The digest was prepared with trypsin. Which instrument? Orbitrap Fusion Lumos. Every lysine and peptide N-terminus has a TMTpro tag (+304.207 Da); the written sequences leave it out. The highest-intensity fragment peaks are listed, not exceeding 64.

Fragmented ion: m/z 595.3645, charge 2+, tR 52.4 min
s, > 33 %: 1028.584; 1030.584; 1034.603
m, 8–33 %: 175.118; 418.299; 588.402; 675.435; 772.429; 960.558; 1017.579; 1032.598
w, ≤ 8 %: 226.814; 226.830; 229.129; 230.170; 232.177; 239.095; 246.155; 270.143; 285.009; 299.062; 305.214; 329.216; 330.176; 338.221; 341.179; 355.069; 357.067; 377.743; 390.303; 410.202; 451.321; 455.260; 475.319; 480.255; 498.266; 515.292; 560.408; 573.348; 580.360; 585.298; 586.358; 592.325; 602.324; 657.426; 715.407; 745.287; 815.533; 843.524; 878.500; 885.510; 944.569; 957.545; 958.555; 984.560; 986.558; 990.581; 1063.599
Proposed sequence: LGISPATAR (firm)
Modifications: only the fixed ones
Explained intensity: 31%
Backbone bonds with an ion: 7 of 8
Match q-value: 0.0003
Fragment matches:
ion	m/z
y8	772.429
b4	675.435
b1	418.299
y1	175.118
b3	588.402
y5-17	498.266
b2	475.319
y5	515.292
p-18^2	586.358
b4-18	657.426
y6	602.324
cleaved tag	305.214
b6	843.524
a1	390.303
y3-17	330.176
b7	944.569
y6-17	585.298
y2-17	229.129
a3	560.408
y2	246.155
y7	715.407
int. PATA	341.179
int. PAT	270.143
a6	815.533